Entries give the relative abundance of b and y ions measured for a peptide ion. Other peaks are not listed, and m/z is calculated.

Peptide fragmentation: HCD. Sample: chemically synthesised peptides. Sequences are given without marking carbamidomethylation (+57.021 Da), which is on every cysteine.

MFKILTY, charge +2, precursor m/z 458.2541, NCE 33
mz:182.081 int:100 y1
mz:279.116 int:9 b2
mz:283.129 int:57 y2
mz:407.211 int:12 b3
mz:520.295 int:35 b4
mz:633.379 int:16 b5
mz:637.392 int:45 y5
mz:734.427 int:9 b6
mz:784.460 int:25 y6

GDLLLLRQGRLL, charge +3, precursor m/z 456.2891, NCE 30
mz:173.056 int:6 b2
mz:286.140 int:11 b3
mz:371.738 int:6 y6^2
mz:399.224 int:1 b4
mz:428.280 int:29 y7^2
mz:458.309 int:1 y4
mz:484.822 int:93 y8^2
mz:541.364 int:100 y9^2
mz:586.367 int:4 y5
mz:597.906 int:47 y10^2

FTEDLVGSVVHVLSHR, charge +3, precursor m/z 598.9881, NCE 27
mz:175.119 int:4 y1
mz:249.123 int:28 b2
mz:374.714 int:5 y6^2
mz:378.166 int:2 b3
mz:399.210 int:5 y3
mz:424.248 int:2 y7^2
mz:473.783 int:2 y8^2
mz:493.193 int:8 b4
mz:512.294 int:8 y4
mz:517.299 int:7 y9^2
mz:545.809 int:56 y10^2
mz:595.344 int:56 y11^2
mz:606.277 int:5 b5
mz:611.362 int:6 y5
mz:651.886 int:24 y12^2
mz:705.345 int:3 b6
mz:709.399 int:45 y13^2
mz:748.421 int:12 y6
mz:773.920 int:100 y14^2
mz:824.444 int:36 y15^2
mz:847.490 int:6 y7
mz:946.558 int:1 y8
mz:1033.590 int:1 y9
mz:1090.612 int:7 y10

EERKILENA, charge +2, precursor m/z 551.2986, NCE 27
mz:204.098 int:84 y2
mz:259.092 int:5 b2
mz:333.140 int:21 y3
mz:385.232 int:6 b6^2
mz:415.194 int:10 b3
mz:422.256 int:37 y7^2
mz:446.225 int:19 y4
mz:449.753 int:63 b7^2
mz:486.777 int:77 y8^2
mz:506.775 int:87 b8^2
mz:543.289 int:100 b4
mz:559.309 int:4 y5
mz:656.373 int:50 b5
mz:687.404 int:5 y6
mz:769.457 int:70 b6
mz:843.505 int:5 y7
mz:898.499 int:98 b7

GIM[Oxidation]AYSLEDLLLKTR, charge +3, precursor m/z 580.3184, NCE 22
mz:171.113 int:19 b2
mz:276.167 int:1 y2
mz:318.148 int:21 b3
mz:372.261 int:2 y6^2
mz:389.185 int:7 b4
mz:404.262 int:1 y3
mz:429.774 int:1 y7^2
mz:494.295 int:3 y8^2
mz:517.346 int:2 y4
mz:550.837 int:6 y9^2
mz:552.249 int:4 b5
mz:594.353 int:27 y10^2
mz:630.430 int:1 y5
mz:675.885 int:38 y11^2
mz:711.404 int:69 y12^2
mz:784.921 int:100 y13^2

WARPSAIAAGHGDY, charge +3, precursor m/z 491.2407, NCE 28
mz:182.081 int:16 y1
mz:297.108 int:2 y2
mz:299.658 int:2 b5^2
mz:310.127 int:4 y6^2
mz:335.177 int:12 b6^2
mz:345.646 int:15 y7^2
mz:391.719 int:12 b7^2
mz:402.188 int:5 y8^2
mz:414.225 int:3 b3
mz:427.238 int:9 b8^2
mz:462.756 int:1 b9^2
mz:491.188 int:11 y4
mz:491.267 int:19 b10^2
mz:548.210 int:20 y5
mz:559.796 int:1 b11^2
mz:588.307 int:1 b12^2
mz:598.310 int:4 b5
mz:607.799 int:7 y12^2
mz:619.247 int:43 y6
mz:643.318 int:41 y13^2
mz:645.821 int:11 b13^2
mz:669.347 int:100 b6
mz:690.284 int:75 y7
mz:782.431 int:23 b7
mz:803.368 int:4 y8
mz:853.468 int:4 b8
mz:961.437 int:1 y10